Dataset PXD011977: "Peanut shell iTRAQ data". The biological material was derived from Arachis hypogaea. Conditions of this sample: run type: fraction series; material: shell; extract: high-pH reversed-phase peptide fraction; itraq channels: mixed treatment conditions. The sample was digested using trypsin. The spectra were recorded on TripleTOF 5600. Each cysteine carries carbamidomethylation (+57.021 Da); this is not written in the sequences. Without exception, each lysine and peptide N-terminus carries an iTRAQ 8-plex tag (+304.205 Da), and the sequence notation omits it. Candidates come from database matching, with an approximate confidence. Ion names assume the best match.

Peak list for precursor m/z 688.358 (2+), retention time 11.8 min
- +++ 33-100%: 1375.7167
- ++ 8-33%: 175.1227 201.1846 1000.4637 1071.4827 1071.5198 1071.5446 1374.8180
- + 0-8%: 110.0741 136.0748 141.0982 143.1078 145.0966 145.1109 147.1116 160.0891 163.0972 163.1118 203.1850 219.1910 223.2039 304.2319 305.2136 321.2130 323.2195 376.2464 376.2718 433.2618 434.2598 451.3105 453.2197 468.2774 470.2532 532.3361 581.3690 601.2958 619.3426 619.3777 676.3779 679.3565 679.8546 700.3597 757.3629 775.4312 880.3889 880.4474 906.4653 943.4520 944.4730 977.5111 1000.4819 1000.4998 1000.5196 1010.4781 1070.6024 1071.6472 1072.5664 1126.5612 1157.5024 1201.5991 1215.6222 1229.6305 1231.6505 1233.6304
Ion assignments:
470.25,y4
601.30,y5
700.36,y6
757.36,y7
943.45,y8
1000.48,y9
376.25,b1
433.26,b2
619.34,b3
676.38,b4
775.43,b5
906.47,b6
977.51,b7
1201.60,b9
453.22,y4-NH3
679.36,p-H2O(2+)
679.85,p-NH3(2+)
1375.72,p
110.07,immonium H
Proposed sequence: AGWGVMASHR
Certainty: 0.99
Formula: C53[13C]7H94N19[15N]O15S | Calculated monoisotopic mass: 1374.7133 Da | Bond coverage: 8 of 9 | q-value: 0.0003 | Precursor neutral mass: 1374.701 Da